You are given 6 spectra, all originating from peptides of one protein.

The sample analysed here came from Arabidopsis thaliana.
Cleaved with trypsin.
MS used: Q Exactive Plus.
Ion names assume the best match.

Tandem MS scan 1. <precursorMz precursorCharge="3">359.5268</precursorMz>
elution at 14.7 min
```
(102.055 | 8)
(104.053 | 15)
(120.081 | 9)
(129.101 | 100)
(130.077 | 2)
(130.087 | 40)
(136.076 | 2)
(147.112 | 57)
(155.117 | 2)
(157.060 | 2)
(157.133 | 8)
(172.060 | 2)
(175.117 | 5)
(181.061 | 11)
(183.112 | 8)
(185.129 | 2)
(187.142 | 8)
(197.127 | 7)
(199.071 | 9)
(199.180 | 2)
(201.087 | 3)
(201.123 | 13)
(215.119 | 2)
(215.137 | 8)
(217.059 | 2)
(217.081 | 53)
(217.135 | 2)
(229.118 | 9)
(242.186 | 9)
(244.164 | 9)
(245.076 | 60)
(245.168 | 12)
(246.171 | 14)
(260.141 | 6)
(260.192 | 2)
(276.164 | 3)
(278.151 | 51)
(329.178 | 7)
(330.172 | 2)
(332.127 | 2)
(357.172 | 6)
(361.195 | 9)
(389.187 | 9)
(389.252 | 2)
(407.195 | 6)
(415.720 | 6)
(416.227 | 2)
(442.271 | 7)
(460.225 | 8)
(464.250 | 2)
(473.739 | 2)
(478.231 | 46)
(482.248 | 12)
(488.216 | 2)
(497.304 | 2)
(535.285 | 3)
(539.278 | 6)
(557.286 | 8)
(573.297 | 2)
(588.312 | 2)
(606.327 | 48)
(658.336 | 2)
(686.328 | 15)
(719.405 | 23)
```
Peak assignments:
imm. E	102.055
imm. M	104.053
y1-H2O	129.101
y1-NH3	130.087
y1	147.112
AE internal	201.087
a2	201.123
DE-CO internal	217.081
b2	229.118
IK internal	242.186
DE internal	245.076
y2-H2O	260.141
y2	278.151
KAE internal	329.178
AEM internal	332.127
y3-H2O	389.187
y3	407.195
y7-H2O²⁺	415.720
y4-H2O	460.225
y4	478.231
y8²⁺	482.248
y5-H2O	588.312
y5	606.327
y6	719.405
Putative peptide: IDEIKAEMK, 0.99

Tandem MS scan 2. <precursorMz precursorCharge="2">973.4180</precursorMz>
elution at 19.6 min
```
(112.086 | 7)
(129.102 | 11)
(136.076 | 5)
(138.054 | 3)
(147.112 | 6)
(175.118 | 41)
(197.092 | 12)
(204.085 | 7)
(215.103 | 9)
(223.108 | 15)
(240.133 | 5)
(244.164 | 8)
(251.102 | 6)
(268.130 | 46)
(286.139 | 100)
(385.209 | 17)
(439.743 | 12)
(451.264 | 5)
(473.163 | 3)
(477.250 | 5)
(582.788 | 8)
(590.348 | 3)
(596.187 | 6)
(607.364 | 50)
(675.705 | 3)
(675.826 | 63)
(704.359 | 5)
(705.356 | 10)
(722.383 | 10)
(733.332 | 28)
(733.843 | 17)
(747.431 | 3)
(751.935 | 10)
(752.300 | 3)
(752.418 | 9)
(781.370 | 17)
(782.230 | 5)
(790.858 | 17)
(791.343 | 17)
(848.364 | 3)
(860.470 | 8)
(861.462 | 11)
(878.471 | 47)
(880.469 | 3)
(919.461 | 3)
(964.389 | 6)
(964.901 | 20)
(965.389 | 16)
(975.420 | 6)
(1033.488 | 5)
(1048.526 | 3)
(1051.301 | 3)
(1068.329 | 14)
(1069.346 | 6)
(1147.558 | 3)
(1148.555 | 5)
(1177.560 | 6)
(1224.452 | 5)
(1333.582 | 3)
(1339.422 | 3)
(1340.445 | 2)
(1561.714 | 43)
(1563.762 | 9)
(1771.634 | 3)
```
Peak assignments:
imm. R-NH3	112.086
imm. Y	136.076
y1	175.118
VD internal	215.103
a2	223.108
b2	251.102
GVDL internal	385.209
y3-NH3	477.250
y10²⁺	582.788
y4-NH3	590.348
b5	596.187
y4	607.364
y12²⁺	675.826
y5-NH3	705.356
y5	722.383
y13²⁺	733.332
b7	782.230
y14²⁺	790.858
y15²⁺	848.364
y7-H2O	860.470
y7-NH3	861.462
y7	878.471
precursor-H2O²⁺	964.389
precursor-NH3²⁺	964.901
y9-NH3	1033.488
b10-NH3	1051.301
b10	1068.329
y10-NH3	1147.558
b12	1224.452
y12-NH3	1333.582
b13	1339.422
Putative peptide: SYDDDGENGDGVDLYRR, 0.99

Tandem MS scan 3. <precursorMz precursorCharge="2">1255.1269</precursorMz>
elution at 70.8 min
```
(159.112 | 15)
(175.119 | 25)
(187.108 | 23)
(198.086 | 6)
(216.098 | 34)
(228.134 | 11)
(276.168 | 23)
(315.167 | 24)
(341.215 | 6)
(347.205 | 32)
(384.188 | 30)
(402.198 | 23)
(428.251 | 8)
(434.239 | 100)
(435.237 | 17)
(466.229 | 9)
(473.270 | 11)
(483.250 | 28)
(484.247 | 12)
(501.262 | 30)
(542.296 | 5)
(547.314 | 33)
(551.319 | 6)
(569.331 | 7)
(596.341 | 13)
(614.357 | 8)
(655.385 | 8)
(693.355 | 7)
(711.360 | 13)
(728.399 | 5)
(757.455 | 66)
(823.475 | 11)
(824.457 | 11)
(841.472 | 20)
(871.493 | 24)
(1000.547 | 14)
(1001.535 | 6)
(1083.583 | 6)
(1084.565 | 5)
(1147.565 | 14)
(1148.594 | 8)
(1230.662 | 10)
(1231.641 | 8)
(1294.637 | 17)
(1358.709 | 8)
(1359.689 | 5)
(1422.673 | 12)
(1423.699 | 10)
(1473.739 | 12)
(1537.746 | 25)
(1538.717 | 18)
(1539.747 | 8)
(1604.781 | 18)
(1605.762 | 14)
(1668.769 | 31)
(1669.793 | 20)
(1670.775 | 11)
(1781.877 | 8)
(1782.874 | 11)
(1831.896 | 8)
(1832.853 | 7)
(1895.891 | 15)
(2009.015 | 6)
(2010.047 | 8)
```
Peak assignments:
a2	159.112
y1	175.119
b2	187.108
SQ-H2O internal	198.086
SQ internal	216.098
QV internal	228.134
y2	276.168
VSQ internal	315.167
y3	347.205
b4-H2O	384.188
b4	402.198
SQVL internal	428.251
y4	434.239
a5	473.270
b5-H2O	483.250
b5-NH3	484.247
b5	501.262
y5	547.314
b6-H2O	596.341
b6	614.357
b7-NH3	711.360
b7	728.399
y7	757.455
b8-H2O	823.475
b8-NH3	824.457
b8	841.472
y8	871.493
y9	1000.547
y10-CH4SO	1083.583
y10	1147.565
y11	1294.637
y12-CH4SO	1358.709
y13-CH4SO	1473.739
y13	1537.746
y14-CH4SO	1604.781
y14	1668.769
y15	1781.877
y15 iso1	1782.874
y16-CH4SO	1831.896
b16-NH3	1832.853
y16	1895.891
y17	2009.015
Putative peptide: SVSQVLNLMDQFM[+15.9949]ENPLLSATR, 0.99

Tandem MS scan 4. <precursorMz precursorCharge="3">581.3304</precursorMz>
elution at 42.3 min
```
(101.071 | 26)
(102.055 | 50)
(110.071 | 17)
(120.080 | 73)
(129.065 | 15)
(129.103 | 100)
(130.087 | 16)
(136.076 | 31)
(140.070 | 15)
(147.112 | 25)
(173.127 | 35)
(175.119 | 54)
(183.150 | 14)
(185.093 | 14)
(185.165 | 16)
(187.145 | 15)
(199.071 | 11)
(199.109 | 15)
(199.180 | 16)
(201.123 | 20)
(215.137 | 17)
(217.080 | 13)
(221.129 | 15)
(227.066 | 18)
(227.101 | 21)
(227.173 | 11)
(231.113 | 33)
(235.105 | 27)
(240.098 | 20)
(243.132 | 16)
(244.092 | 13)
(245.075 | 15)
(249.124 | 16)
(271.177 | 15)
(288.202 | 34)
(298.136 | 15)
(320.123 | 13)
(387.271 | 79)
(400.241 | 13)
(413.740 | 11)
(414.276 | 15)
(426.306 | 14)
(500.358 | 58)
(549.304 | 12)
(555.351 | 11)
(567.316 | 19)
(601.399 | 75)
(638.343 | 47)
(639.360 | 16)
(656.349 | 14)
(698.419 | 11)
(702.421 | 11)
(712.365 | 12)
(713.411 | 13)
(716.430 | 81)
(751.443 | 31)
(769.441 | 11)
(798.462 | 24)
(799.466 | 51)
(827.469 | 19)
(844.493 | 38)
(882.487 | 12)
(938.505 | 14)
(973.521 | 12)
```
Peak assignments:
imm. Q	101.071
a1	102.055
y1	175.119
TL-CO internal	187.145
TL internal	215.137
a2	217.080
b2-H2O	227.066
LE internal	243.132
QD internal	244.092
b2	245.075
y2-NH3	271.177
y2	288.202
y3	387.271
y7-H2O²⁺	413.740
KLAL internal	426.306
y4	500.358
b5-H2O	567.316
y5	601.399
b6-H2O	638.343
b6	656.349
y6-H2O	698.419
y6	716.430
b7-H2O	751.443
b7	769.441
y14-NH3²⁺	798.462
y7-NH3	827.469
y7	844.493
y8	973.521
Putative peptide: EDVKLALEQDTLVIR, 0.99

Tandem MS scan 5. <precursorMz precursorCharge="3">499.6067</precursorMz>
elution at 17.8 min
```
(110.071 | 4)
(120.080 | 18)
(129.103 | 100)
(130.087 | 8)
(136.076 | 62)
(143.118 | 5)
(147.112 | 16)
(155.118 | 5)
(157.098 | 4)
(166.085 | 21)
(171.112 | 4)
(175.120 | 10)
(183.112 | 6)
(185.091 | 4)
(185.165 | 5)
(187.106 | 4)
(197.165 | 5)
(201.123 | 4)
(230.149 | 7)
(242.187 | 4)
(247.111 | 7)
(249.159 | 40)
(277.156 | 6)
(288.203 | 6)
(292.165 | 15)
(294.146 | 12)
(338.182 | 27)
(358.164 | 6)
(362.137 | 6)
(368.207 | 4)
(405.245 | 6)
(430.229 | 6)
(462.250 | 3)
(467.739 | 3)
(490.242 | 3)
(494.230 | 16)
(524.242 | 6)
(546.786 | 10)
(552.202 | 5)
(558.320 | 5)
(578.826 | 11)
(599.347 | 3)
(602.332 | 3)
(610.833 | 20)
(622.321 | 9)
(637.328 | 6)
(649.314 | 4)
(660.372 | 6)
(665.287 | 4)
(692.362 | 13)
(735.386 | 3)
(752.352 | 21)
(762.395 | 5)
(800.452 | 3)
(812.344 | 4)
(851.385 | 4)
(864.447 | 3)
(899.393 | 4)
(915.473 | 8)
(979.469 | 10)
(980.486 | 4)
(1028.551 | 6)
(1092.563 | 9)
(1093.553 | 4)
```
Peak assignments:
y1-H2O	129.103
y1-NH3	130.087
imm. Y	136.076
y1	147.112
y2-CH4SO	230.149
a2	249.159
b2	277.156
y2	294.146
y6²⁺	368.207
b3	405.245
y4-CH4SO	430.229
y8²⁺	490.242
y4	494.230
y9²⁺	546.786
y5-CH4SO	558.320
b10²⁺	602.332
y10²⁺	610.833
y5	622.321
y11²⁺	692.362
b6	762.395
y7-CH4SO	800.452
y7	864.447
y8-CH4SO	915.473
y8	979.469
y9	1092.563
Putative peptide: IYKIDEIKAEM[+15.9949]K, 0.99
Another precursor seems to contribute: VM[+15.9949]DLADYR [z=2] - y1 175.120, b2 247.111, y2 338.182, b3 362.137, y4 524.242, y5 637.328, y6 752.352, y7 899.393

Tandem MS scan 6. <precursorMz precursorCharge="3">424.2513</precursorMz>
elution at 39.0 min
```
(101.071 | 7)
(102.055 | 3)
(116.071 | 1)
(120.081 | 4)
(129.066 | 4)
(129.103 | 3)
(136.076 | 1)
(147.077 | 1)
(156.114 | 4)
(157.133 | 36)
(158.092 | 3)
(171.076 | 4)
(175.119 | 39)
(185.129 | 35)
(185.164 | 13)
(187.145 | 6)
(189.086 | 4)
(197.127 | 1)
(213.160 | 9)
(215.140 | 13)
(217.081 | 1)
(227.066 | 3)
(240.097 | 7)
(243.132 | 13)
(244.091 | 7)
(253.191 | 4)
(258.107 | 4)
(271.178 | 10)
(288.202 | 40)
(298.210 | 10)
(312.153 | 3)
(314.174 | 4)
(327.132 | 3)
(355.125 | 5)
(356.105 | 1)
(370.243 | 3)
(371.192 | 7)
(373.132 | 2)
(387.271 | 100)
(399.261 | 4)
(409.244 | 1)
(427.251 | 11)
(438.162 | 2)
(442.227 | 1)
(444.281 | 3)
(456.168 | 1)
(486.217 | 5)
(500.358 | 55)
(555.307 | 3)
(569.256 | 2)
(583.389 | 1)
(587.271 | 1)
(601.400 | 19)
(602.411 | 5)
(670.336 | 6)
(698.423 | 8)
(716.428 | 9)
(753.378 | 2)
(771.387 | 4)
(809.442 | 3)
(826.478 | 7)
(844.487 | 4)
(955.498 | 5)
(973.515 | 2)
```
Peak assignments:
imm. Q	101.071
imm. E	102.055
a2	157.133
y1-NH3	158.092
y1	175.119
b2	185.129
LV-CO internal	185.164
TL-CO internal	187.145
DT-CO internal	189.086
TL-H2O internal	197.127
LV internal	213.160
TL internal	215.140
DT internal	217.081
EQ-H2O internal	240.097
LE internal	243.132
QD internal	244.091
EQ internal	258.107
y2-NH3	271.178
y2	288.202
b3	298.210
EQD-H2O internal	355.125
y3-NH3	370.243
LEQ internal	371.192
EQD internal	373.132
y3	387.271
a4	399.261
b4-H2O	409.244
b4	427.251
ALEQ internal	442.227
LEQD internal	486.217
y4	500.358
b5	555.307
y5-H2O	583.389
y5	601.400
b6	670.336
y6-H2O	698.423
y6	716.428
b7-H2O	753.378
b7	771.387
y7-H2O	826.478
y7	844.487
y8	973.515
Putative peptide: LALEQDTLVIR, 0.99

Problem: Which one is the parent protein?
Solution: 23.6 kDa heat shock protein, mitochondrial (HSP23.6, Q96331).

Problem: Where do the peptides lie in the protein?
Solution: SYDDDGENGDGVDLYRR (39-55), SVSQVLNLMDQFMENPLLSATR (77-98), EDVKLALEQDTLVIR (130-144), LALEQDTLVIR (134-144), IYKIDEIKAEMK (174-185), IDEIKAEMK (177-185).

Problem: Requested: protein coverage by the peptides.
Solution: 66 of 210 residues covered (31%).